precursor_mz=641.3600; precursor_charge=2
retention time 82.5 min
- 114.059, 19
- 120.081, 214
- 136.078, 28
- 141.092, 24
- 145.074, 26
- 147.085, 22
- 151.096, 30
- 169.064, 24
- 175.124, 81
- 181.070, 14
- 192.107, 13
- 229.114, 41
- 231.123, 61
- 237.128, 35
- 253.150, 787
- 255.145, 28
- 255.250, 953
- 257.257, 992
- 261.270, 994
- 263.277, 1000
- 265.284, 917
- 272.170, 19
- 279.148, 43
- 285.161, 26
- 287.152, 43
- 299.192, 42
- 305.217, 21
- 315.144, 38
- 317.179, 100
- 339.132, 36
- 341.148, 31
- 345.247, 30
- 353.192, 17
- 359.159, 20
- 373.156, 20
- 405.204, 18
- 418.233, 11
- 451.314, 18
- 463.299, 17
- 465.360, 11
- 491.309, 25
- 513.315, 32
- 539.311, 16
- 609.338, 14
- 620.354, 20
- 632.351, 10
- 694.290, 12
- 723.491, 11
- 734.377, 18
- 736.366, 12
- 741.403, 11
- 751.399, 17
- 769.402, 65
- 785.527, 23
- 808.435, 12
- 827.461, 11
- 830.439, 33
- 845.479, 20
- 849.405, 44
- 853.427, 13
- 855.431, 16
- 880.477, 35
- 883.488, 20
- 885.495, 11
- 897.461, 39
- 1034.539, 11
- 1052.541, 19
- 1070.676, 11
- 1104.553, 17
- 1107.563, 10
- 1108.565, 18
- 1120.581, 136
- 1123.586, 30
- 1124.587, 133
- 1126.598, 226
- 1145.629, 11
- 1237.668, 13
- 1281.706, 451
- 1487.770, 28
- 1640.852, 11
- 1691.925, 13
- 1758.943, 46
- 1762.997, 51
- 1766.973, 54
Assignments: [(120.081, "F immonium"), (255.145, "y2-NH3+"), (272.170, "y2+"), (513.315, "y4+"), (539.311, "b2+"), (632.351, "p-H2O++"), (741.403, "a4+"), (751.399, "b4-H2O+"), (769.402, "b4+"), (830.439, "y7+"), (897.461, "b5+"), (1281.706, "p+")]
Match: (+304.21)-FSTEQLPR
Reliability: 0.90
Theoretical neutral mass: 1280.7049 Da
Error: +0.4 ppm
Intensity explained: 11%
Backbone bonds with an ion: 5 of 7
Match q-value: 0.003
Order not fixed by the main ion series: T3-E4, P7-R8

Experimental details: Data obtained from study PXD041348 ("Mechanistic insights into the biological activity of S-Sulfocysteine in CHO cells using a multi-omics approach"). This one is from Cricetulus griseus. Sample details: run type: fraction series; strain: CHO-K1 GS; material: cells; extract: tryptic peptides, high pH reversed-phase fraction; fraction: fraction 3. Digestion: trypsin. Tandem mass spectra were obtained on timsTOF Pro.